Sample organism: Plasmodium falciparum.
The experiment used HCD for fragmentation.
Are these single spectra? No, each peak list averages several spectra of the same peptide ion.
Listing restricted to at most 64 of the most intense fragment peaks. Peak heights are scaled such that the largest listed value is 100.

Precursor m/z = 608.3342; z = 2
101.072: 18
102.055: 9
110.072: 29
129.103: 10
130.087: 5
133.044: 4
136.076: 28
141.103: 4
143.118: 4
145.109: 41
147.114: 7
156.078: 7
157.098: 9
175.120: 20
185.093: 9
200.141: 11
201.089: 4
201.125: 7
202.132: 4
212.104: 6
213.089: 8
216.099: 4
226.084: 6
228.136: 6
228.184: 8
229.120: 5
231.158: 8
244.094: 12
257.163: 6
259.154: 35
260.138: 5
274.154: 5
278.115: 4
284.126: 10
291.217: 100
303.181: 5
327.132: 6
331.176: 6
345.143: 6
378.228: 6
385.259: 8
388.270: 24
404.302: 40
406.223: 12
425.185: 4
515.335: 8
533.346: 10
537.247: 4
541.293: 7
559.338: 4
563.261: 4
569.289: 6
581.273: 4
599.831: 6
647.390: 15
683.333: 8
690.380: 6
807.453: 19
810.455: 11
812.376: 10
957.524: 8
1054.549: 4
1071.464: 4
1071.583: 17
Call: (itraq4)-NFYNEIK(itraq4), 99%
PTMs: an iTRAQ 4-plex tag on the N-terminus and an iTRAQ 4-plex tag on K7
Calculated monoisotopic mass: 1214.6539 Da
Matched intensity: 55%
Peak annotations:
101.072: 18 ?
102.055: 9 imm E
110.072: 29 ?
129.103: 10 ?
130.087: 5 ?
133.044: 4 ?
136.076: 28 imm Y
141.103: 4 ?
143.118: 4 ?
145.109: 41 intact tag
147.114: 7 ?
156.078: 7 ?
157.098: 9 ?
175.120: 20 ?
185.093: 9 ?
200.141: 11 ?
201.089: 4 ?
201.125: 7 ?
202.132: 4 ?
212.104: 6 ?
213.089: 8 ?
216.099: 4 int. NE-CO
226.084: 6 int. NE-H2O
228.136: 6 ?
228.184: 8 ?
229.120: 5 ?
231.158: 8 a1
244.094: 12 int. NE
257.163: 6 ?
259.154: 35 b1
260.138: 5 ?
274.154: 5 ?
278.115: 4 int. YN
284.126: 10 ?
291.217: 100 y1
303.181: 5 ?
327.132: 6 ?
331.176: 6 ?
345.143: 6 ?
378.228: 6 a2
385.259: 8 ?
388.270: 24 ?
404.302: 40 y2
406.223: 12 b2
425.185: 4 int. FYN
515.335: 8 y3-H2O
533.346: 10 y3
537.247: 4 ?
541.293: 7 a3
559.338: 4 ?
563.261: 4 ?
569.289: 6 b3
581.273: 4 ?
599.831: 6 precursor-NH3^2
647.390: 15 y4
683.333: 8 b4
690.380: 6 ?
807.453: 19 ?
810.455: 11 y5
812.376: 10 b5
957.524: 8 y6
1054.549: 4 ?
1071.464: 4 ?
1071.583: 17 ?